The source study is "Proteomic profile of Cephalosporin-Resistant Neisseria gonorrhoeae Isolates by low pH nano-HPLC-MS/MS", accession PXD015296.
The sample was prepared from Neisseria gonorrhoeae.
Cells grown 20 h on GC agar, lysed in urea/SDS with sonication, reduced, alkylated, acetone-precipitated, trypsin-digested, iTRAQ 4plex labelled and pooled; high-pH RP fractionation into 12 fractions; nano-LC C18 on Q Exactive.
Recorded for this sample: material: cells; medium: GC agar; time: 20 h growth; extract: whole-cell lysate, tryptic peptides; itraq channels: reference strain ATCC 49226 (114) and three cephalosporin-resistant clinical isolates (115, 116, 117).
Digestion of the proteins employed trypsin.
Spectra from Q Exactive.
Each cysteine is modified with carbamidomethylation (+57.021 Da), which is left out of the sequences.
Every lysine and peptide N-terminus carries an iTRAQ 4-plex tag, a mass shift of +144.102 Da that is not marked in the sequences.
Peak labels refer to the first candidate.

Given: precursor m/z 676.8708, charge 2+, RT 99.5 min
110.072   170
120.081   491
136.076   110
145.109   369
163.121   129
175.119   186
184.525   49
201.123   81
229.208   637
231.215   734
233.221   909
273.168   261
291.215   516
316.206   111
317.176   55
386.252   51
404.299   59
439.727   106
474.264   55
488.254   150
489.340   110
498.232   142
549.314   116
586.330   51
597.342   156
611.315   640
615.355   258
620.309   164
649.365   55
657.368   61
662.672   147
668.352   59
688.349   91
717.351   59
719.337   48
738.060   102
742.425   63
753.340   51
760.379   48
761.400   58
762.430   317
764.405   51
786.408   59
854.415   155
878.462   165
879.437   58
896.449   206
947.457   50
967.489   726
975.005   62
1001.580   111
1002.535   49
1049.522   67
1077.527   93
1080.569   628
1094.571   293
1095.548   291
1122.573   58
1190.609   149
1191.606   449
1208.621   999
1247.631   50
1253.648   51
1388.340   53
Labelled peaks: 175.119 y1 +R; 611.315 y5; 896.449 y8 +EVG; 967.489 y9 +A; 1080.569 y10 +L; 273.168 b1 +Q; 386.252 b2 +L; 586.330 b4 +AE; 742.425 b6 +VG; 439.727 y8-H2O 2+; 668.352 prec-NH3 2+; 145.109 intact tag
Candidate peptides:
1. QLAEVGTEIAR and a sodium ion in place of a proton (+21.982 Da), position not fixed by the fragments (strong, 90%)